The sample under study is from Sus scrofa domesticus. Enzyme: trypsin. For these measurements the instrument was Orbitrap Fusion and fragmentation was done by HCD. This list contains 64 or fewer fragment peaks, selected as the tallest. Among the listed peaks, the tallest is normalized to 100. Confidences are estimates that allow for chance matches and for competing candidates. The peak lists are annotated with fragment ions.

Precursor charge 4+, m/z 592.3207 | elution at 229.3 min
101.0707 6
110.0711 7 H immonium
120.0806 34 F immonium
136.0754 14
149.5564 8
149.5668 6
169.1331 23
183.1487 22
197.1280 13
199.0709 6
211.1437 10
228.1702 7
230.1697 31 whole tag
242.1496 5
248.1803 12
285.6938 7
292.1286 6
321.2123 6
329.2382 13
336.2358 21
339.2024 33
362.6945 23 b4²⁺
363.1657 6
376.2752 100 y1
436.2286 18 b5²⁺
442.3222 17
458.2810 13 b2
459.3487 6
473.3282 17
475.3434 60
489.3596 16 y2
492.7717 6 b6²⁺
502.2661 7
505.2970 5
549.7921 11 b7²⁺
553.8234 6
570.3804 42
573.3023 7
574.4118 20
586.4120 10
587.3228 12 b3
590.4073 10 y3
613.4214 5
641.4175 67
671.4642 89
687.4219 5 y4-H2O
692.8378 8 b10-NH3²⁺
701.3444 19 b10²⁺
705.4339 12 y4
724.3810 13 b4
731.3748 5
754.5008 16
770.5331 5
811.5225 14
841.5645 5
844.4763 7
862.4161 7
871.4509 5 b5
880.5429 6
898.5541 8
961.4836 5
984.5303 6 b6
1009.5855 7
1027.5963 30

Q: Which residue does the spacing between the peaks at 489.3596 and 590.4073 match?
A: They sit 101.0477 apart, and that matches threonine (T) (residue mass 101.0477).

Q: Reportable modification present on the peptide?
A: Yes, list a TMT 6/10/11-plex tag on the N-terminus, deamidation on N2 and a TMT 6/10/11-plex tag on K16.

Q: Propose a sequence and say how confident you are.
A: [+229.1629]-LN[+0.9840]EHFLNTSDFLDTIK[+229.1629]
Chance of being right: 0.98

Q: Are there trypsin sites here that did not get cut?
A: No site was missed.

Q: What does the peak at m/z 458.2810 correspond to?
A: The annotation at m/z 458.2810 is b2, which stands for the first 2 residues (LN), charge 1+.

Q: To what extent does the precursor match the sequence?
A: The theoretical m/z is 592.3216, which gives an error of -1.4 ppm.

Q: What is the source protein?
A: Isocitrate dehydrogenase [NADP], mitochondrial (IDH2, P33198), residues 396 to 411; number of other genes with the same peptide: 2.